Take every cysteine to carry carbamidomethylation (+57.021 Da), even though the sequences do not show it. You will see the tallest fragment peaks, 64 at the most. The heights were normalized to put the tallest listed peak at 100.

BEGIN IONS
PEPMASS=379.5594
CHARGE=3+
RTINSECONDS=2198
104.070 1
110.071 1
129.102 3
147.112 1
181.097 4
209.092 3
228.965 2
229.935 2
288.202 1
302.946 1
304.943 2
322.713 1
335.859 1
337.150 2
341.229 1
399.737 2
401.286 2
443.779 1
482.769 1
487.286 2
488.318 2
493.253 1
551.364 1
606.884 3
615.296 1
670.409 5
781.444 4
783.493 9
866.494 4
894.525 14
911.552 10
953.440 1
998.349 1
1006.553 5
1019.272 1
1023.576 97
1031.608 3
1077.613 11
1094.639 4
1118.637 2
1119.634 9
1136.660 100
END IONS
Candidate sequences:
  [Gln->pyro-Glu]-QPQRRSLRL (90%)
Modified residues: cyclisation to pyroglutamate on the N-terminus
Formula: C48H85N19O13
Precursor mass error: -0.9 ppm
Bond coverage: 6 of 8
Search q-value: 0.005
Source protein: Targeting protein for Xklp2 (TPX2, Q9ULW0)
Residues: 116-124
Taxon: Homo sapiens
Precursor neutral mass: 1135.656 Da
Stretches of unproven order: Q1-P2, R8-L9
Fragment annotation:
1136.660 precursor
911.552 y7-NH3
783.493 y6-NH3
181.097 a2
209.092 b2
488.318 y4
401.286 y3
337.150 b3
322.713 y5²⁺
493.253 b4
288.202 y2

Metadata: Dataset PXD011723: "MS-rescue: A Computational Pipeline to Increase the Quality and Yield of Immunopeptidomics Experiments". Sample organism: Homo sapiens. Proteolytic digestion was not part of the sample preparation. Mass spectrometer used: Orbitrap Fusion Lumos.